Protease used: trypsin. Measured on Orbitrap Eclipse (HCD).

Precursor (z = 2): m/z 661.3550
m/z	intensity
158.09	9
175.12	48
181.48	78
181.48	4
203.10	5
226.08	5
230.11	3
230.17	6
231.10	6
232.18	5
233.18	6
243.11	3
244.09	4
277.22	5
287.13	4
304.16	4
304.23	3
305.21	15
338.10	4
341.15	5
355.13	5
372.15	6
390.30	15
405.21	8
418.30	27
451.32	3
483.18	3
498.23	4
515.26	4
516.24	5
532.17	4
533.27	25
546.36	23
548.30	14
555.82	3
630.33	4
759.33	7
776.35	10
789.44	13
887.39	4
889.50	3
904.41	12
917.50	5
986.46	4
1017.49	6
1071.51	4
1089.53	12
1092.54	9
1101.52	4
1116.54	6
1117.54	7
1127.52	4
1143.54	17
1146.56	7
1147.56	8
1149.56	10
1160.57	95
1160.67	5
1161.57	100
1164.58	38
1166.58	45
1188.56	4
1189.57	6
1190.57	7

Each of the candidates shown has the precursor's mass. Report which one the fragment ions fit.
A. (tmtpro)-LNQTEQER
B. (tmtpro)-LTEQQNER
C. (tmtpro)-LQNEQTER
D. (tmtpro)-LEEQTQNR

Answer C: (tmtpro)-LQNEQTER. Matched b and y ions per candidate: 4 for A, 4 for B, 10 for C and 3 for D.

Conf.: very high
Matched peaks: [(158.09, "y1-NH3"), (175.12, "y1"), (287.13, "y2-NH3"), (304.16, "y2"), (305.21, "whole tag"), (372.15, "QNE internal"), (390.30, "a1"), (405.21, "y3"), (418.30, "b1"), (515.26, "y4-H2O"), (516.24, "y4-NH3"), (533.27, "y4"), (546.36, "b2"), (759.33, "y6-NH3"), (776.35, "y6"), (789.44, "b4"), (887.39, "y7-NH3"), (904.41, "y7"), (917.50, "b5")]